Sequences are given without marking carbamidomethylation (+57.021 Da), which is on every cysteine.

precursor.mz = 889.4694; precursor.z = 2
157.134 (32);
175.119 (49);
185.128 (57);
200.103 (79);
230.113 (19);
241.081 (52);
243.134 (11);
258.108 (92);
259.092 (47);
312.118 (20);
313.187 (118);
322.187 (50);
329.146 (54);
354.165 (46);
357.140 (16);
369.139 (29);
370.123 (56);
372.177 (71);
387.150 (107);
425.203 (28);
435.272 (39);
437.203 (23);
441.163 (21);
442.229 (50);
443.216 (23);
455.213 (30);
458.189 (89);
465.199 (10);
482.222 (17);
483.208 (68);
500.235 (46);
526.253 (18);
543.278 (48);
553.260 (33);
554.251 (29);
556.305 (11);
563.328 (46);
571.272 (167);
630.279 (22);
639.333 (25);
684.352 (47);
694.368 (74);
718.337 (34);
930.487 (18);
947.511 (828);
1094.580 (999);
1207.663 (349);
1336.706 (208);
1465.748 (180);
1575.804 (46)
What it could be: {"IAQEEIFGPVMQIFR": "99%"}
Calculated mass: 1776.9233 Da
Matched intensity: 91%
Bond coverage: 11 of 14
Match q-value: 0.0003
Precursor neutral mass: 1776.924 Da
Peaks accounted for:
a2	157.134
y1	175.119
b2	185.128
AQ internal	200.103
QE-28 internal	230.113
EE-18 internal	241.081
EI internal	243.134
QE internal	258.108
EE internal	259.092
b3	313.187
y2	322.187
AQE internal	329.146
EEI-18 internal	354.165
QEE-18 internal	369.139
EEI internal	372.177
QEE internal	387.150
b4-17	425.203
y3	435.272
b4	442.229
AQEE internal	458.189
QEEI internal	500.235
a5	543.278
b5-18	553.260
y4	563.328
b5	571.272
b6	684.352
y5	694.368
y8-17	930.487
y8	947.511
y9	1094.580
y10	1207.663
y11	1336.706
y12	1465.748
y13-18	1575.804

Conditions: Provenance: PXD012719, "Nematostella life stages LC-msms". The sample was prepared from Nematostella vectensis. Enzymatic digestion was performed using trypsin. Spectra were acquired on Q Exactive. The peak lists were processed by MaxQuant, which moves fragments of known charge to their 1+ m/z.